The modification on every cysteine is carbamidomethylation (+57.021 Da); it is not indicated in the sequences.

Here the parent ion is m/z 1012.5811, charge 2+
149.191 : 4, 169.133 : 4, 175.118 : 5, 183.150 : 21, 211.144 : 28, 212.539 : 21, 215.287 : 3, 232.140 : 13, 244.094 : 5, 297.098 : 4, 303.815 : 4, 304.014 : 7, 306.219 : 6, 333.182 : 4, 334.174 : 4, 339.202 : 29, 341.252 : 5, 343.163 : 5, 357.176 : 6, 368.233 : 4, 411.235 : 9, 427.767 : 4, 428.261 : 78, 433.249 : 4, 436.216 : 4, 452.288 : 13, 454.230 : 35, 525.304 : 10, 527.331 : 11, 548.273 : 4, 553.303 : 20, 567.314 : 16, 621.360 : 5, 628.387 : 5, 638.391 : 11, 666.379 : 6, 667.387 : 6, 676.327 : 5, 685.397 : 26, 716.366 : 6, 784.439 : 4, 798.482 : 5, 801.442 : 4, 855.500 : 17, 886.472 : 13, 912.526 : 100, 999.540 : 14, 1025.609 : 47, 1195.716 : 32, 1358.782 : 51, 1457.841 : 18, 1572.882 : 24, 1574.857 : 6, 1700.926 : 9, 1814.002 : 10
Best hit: LPLQDVYK(+42.01)IGGIGTVPVGR
Est. probability: 99%
Mods: acetylation on K8 | Explained intensity: 82% | Backbone bonds with an ion: 15 of 18 | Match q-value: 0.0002 | Measured neutral mass: 2023.148 Da | Order not shown by the fragments: L1-P2, G13-T14, P16-V17
Fragment ions:
m/z 175.118: y1
m/z 183.150: a2
m/z 211.144: b2
m/z 232.140: y2
m/z 244.094: internal QD
m/z 306.219: b3-H2O
m/z 334.174: internal YK(+42.01)
m/z 339.202: internal PLQ
m/z 343.163: internal QDV
m/z 357.176: internal LQD
m/z 411.235: y4-NH3
m/z 428.261: y4
m/z 452.288: b4
m/z 454.230: internal PLQD
m/z 527.331: y5
m/z 548.273: internal DVYK(+42.01)
m/z 567.314: b5
m/z 638.391: a6
m/z 666.379: b6
m/z 667.387: y7-H2O
m/z 685.397: y7
m/z 716.366: internal PLQDVY
m/z 798.482: y8
m/z 855.500: y9
m/z 912.526: y10
m/z 999.540: b8
m/z 1025.609: y11
m/z 1195.716: y12
m/z 1358.782: y13
m/z 1457.841: y14
m/z 1572.882: y15
m/z 1700.926: y16
m/z 1814.002: y17

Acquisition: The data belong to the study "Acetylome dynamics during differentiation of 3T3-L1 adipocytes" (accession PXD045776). Organism: Mus musculus. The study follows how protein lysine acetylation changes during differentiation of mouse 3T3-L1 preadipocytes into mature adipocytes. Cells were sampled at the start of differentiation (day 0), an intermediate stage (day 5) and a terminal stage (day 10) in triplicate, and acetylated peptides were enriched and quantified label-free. Experimental condition: strain: 3T3-L1; material: differentiating adipocyte cells; extract: acetyl-lysine peptide immunoaffinity enrichment. Digestion of the proteins employed trypsin. Tandem mass spectra were obtained on Q Exactive HF.